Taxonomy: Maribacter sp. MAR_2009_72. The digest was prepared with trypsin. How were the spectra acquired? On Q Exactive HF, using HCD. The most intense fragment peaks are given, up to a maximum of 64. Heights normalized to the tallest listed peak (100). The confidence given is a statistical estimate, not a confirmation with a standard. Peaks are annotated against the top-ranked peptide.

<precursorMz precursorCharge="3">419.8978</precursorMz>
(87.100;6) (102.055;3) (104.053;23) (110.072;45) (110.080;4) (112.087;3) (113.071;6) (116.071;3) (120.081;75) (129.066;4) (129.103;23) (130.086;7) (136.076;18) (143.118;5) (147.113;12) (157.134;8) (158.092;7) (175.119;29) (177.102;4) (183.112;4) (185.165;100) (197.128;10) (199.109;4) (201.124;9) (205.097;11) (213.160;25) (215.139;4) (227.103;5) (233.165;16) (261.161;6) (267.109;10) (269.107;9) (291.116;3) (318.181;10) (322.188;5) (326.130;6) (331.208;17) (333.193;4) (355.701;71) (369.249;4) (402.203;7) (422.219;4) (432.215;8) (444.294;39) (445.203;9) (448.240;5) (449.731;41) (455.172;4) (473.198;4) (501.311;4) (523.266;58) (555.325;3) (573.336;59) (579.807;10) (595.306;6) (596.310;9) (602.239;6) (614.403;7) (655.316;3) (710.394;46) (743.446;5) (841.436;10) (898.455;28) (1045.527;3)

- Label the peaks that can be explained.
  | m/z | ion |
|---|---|
| 175.119 | y1 +R |
| 331.208 | y3 +GV |
| 444.294 | y4 +L |
| 573.336 | y5 +E |
| 710.394 | y6 +H |
| 355.701 | y6++ |
| 841.436 | y7 +M |
| 898.455 | y8 +G |
| 449.731 | y8++ |
| 1045.527 | y9 +F |
| 523.266 | y9++ |
| 579.807 | y10++ +L |
| 213.160 | b2 +VL |
| 158.092 | y1-NH3 |
| 555.325 | y5-H2O |
| 185.165 | a2 |
| 177.102 | int. FG-CO |
| 205.097 | int. FG |
| 233.165 | int. LF-CO |
| 261.161 | int. LF |
| 267.109 | int. HE |
| 269.107 | int. MH |
| 318.181 | int. LFG |
| 326.130 | int. GMH |
| 455.172 | int. GMHE |
| 473.198 | int. FGMH |
| 102.055 | imm E |
| 104.053 | imm M |
| 110.072 | imm H |
| 112.087 | imm R-NH3 |
| 120.081 | imm F |

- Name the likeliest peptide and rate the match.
  VLFGMHELGVR
Confidence: 0.99